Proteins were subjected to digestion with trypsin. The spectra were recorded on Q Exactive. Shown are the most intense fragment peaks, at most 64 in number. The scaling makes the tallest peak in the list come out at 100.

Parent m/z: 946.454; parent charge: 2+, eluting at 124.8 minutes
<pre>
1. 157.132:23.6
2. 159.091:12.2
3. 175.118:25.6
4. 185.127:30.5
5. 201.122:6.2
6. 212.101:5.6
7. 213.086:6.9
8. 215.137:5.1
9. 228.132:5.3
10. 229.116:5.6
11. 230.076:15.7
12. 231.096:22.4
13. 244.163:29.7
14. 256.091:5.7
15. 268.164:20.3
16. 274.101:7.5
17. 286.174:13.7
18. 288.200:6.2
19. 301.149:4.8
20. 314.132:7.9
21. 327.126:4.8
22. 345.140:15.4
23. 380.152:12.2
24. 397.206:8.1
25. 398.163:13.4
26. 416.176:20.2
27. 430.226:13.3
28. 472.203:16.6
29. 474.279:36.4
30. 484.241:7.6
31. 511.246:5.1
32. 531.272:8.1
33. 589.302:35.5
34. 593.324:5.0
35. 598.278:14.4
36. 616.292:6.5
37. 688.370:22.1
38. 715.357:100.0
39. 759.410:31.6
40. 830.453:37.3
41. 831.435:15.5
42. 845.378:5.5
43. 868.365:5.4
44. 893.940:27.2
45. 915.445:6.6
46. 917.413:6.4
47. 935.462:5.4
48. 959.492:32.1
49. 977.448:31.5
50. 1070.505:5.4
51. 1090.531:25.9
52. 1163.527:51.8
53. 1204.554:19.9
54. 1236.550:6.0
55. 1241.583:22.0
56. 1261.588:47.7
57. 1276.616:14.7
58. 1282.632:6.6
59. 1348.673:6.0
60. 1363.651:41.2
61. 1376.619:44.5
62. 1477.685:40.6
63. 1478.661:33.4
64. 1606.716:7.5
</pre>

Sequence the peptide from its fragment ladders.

Converting the precursor at m/z 946.454 (2+) to neutral mass gives 1890.893 Da.

y series, read from the C-terminus, beginning at water plus a proton (19.018):
y1 175.118: +156.100 = R
y2 288.200: +113.082 = L/I
y3 474.279: +186.079 = W
y4 589.302: +115.023 = D
y5 688.370: +99.068 = V
y6 759.410: +71.040 = A
y7 830.453: +71.043 = A
y8 959.492: +129.039 = E
y9 1090.531: +131.039 = M
y10 1204.554: +114.023 = N
y11 1261.588: +57.034 = G
y12 1376.619: +115.031 = D
y13 1477.685: +101.066 = T
y14 1606.716: +129.031 = E
Last y ion to MH+: 285.18 = a stretch that the mass alone does not identify

b ions in order from the N-terminus, measured from a proton (1.007):
b2 185.127: +184.120 = perhaps A + L/I (order unknown)
b3 286.174: +101.047 = T

Putting the steps together: [184.120]TETDGNMEAAVDWLR. This is not a full sequence. L is written for L/I.

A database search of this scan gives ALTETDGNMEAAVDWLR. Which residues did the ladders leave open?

AL weighs 184.121, for the gap of 184.120.
Total: 1890.878 Da calculated, 1890.893 Da from the precursor.

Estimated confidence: 0.90
Peak identities:
| m/z | ion |
|---|---|
| 157.132 | a2 |
| 159.091 | imm W |
| 175.118 | y1 |
| 185.127 | b2 |
| 213.086 | int. TE-H2O |
| 215.137 | int. LT |
| 231.096 | int. TE |
| 256.091 | int. TDG-H2O |
| 268.164 | b3-H2O |
| 274.101 | int. TDG |
| 286.174 | b3 |
| 288.200 | y2 |
| 397.206 | b4-H2O |
| 474.279 | y3 |
| 589.302 | y4 |
| 688.370 | y5 |
| 759.410 | y6 |
| 830.453 | y7 |
| 845.378 | y15-H2O++ |
| 959.492 | y8 |
| 1090.531 | y9 |
| 1204.554 | y10 |
| 1261.588 | y11 |
| 1376.619 | y12 |
| 1477.685 | y13 |
| 1606.716 | y14 |